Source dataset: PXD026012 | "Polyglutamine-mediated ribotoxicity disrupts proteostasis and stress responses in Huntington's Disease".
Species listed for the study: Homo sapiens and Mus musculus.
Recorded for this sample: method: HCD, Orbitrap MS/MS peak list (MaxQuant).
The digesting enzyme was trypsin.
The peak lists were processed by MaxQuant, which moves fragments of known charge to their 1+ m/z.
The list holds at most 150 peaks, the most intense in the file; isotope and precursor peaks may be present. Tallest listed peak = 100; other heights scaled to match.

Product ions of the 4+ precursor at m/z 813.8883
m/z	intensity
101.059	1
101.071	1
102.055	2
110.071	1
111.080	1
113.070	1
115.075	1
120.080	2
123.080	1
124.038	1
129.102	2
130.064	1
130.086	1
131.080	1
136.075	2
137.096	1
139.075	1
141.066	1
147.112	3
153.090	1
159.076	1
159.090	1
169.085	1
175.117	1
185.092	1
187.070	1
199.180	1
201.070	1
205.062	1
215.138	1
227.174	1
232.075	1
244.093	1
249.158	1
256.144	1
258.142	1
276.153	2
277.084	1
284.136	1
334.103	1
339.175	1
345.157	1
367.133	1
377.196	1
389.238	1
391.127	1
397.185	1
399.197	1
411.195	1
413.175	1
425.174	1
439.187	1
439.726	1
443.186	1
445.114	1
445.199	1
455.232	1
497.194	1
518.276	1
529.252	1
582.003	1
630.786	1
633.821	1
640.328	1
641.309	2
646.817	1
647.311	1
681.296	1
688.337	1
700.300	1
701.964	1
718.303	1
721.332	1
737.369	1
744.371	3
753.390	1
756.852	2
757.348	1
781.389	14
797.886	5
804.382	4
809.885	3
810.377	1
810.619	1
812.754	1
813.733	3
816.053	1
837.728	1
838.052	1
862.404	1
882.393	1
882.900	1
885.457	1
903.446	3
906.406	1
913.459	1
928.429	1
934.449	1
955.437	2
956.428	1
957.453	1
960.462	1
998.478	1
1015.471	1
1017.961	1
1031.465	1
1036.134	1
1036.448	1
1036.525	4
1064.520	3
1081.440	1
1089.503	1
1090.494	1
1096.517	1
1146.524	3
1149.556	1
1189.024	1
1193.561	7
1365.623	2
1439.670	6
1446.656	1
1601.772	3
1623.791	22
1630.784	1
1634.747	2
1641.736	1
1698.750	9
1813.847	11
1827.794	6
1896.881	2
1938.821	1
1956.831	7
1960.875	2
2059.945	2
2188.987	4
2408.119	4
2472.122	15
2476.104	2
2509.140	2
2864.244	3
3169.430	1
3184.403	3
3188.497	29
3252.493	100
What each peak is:
| m/z | ion |
|---|---|
| 102.055 | imm. E |
| 110.071 | imm. H |
| 120.080 | imm. F |
| 129.102 | y1-H2O |
| 130.086 | y1-NH3 |
| 131.080 | a2 |
| 136.075 | imm. Y |
| 141.066 | b2-H2O |
| 147.112 | y1 |
| 159.076 | b2 |
| 159.090 | imm. W |
| 258.142 | y2-H2O |
| 276.153 | y2 |
| 389.238 | y3 |
| 413.175 | int PWE |
| 439.726 | b8^2+ |
| 518.276 | y4 |
| 646.817 | b11^2+ |
| 744.371 | y6 |
| 753.390 | a7 |
| 781.389 | b7 |
| 797.886 | prec-CH4SO^4+ |
| 955.437 | b23^3+ |
| 998.478 | y8-NH3 |
| 1036.134 | b25^3+ |
| 1036.525 | a9 |
| 1064.520 | b9 |
| 1193.561 | b10 |
| 1439.670 | b12 |
| 1601.772 | y12 |
| 1813.847 | y14 |
| 1896.881 | y15-CH4SO |
| 1960.875 | y15 |
| 2059.945 | y16 |
| 2188.987 | y17 |
| 2408.119 | y19-CH4SO |
| 2472.122 | y19 |
| 2509.140 | b20 |
| 3252.493 | prec |
Suggested sequence: GTISREHPWEVM(+15.99)PDLYFYRDPEEIEK
P(correct): 90%
Chemical formula: C147H214N36O46S
Calculated monoisotopic mass: 3251.5234 Da
Mass error: +0.2 ppm
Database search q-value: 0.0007
Neutral mass: 3251.524 Da
Order not shown by the fragments: G1-T2, I3-H7, P13-D14, L15-D20, P21-E22